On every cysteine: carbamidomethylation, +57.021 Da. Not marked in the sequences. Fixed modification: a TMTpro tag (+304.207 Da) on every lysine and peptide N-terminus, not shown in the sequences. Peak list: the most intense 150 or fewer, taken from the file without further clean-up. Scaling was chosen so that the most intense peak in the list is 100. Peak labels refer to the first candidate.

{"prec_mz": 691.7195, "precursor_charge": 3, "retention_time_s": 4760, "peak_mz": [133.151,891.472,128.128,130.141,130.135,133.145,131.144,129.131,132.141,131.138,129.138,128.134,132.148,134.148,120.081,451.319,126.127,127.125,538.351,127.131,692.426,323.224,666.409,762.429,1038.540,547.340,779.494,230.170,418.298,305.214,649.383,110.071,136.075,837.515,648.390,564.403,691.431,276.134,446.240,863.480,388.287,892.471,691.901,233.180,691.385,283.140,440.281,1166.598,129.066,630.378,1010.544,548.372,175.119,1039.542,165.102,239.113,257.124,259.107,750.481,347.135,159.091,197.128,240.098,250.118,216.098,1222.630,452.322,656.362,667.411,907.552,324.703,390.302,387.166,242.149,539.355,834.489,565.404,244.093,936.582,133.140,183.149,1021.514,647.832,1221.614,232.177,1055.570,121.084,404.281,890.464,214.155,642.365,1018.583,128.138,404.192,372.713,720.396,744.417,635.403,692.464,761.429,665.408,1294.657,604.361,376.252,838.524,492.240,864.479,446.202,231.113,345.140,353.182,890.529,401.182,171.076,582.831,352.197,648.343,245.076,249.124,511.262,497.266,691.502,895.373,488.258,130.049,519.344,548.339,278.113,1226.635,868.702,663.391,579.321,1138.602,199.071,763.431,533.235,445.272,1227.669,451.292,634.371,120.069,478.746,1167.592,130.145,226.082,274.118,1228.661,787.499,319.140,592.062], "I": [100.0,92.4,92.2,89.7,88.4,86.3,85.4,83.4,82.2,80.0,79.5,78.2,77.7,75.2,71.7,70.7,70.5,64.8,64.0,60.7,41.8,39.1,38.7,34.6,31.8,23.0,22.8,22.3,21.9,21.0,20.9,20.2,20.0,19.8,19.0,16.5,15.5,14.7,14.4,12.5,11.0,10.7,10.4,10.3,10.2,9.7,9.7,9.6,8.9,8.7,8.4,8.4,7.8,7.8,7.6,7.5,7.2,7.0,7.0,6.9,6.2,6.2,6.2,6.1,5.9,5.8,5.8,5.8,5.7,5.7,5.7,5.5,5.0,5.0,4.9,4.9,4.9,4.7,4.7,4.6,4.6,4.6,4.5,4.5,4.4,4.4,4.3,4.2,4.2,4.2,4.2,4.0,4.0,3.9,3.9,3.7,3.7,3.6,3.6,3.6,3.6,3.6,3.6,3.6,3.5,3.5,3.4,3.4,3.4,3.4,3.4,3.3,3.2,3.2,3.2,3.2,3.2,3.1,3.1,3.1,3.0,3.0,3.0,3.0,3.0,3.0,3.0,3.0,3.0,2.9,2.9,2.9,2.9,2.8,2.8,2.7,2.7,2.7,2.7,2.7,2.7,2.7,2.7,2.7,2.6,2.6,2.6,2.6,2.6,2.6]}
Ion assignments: y1 +K at 451.32 | y2 +S at 538.35 | y3 +Q at 666.41 | y4 +L at 779.49 | y5 +Q at 907.55 | y8++ +EFQ at 656.36 | b1 +L at 418.30 | b2 +E at 547.34 | b3 +T at 648.39 | b4 +N at 762.43 | b5 +E at 891.47 | b6 +F at 1038.54 | b7 +Q at 1166.60 | b8 +Q at 1294.66 | y3-NH3 at 649.38 | y3-H2O++ at 324.70 | y5-NH3 at 890.53 | y5-H2O++ at 445.27 | y6-NH3 at 1018.58 | y7-H2O++ at 582.83 | b3-H2O at 630.38 | b4-H2O at 744.42 | b6-NH3 at 1021.51 | a1 at 390.30 | a2 at 519.34 | a5 at 863.48 | a6 at 1010.54 | a7 at 1138.60 | int(QL-CO) at 214.16 | int(TN) at 216.10 | int(NE-H2O) at 226.08 | int(QL) at 242.15 | int(NE) at 244.09 | int(QQ) at 257.12 | int(FQ) at 276.13 | int(ETN) at 345.14 | int(FQQ) at 404.19 | int(EFQQ) at 533.24 | F immonium at 120.08 | cleaved tag at 305.21 | reporter ion at 126.13 | reporter ion at 127.13 | reporter ion at 127.13 | reporter ion at 128.13 | reporter ion at 128.13 | reporter ion at 128.14 | reporter ion at 129.13 | reporter ion at 129.14 | reporter ion at 130.14 | reporter ion at 130.14 | reporter ion at 130.15 | reporter ion at 131.14 | reporter ion at 131.14 | reporter ion at 132.14 | reporter ion at 132.15 | reporter ion at 133.14 | reporter ion at 133.15 | reporter ion at 133.15 | reporter ion at 134.15 | F immonium isotope at 121.08 | y1 isotope at 452.32 | y2 isotope at 539.36 | b2 isotope at 548.34 | y3 isotope at 667.41 | b4 isotope at 763.43 | a5 isotope at 864.48 | b5 isotope at 892.47 | b6 isotope at 1039.54 | b7 isotope at 1167.59
Peptide call: LETNEFQQLQSK (0.99)
Formula: C79[13C]14H151N19[15N]4O29; Precursor mass error: -1.6 ppm; Matched intensity: 79%; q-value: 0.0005; From protein: Inhibitor of nuclear factor kappa-B kinase-interacting protein (IKBIP, Q70UQ0); Position in protein: 81-92; Protein's organism: Homo sapiens; Stretches of unproven order: none

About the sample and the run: The sample was taken from Homo sapiens. Peptides were generated by digestion with trypsin. These are HCD spectra acquired on Orbitrap Exploris 480.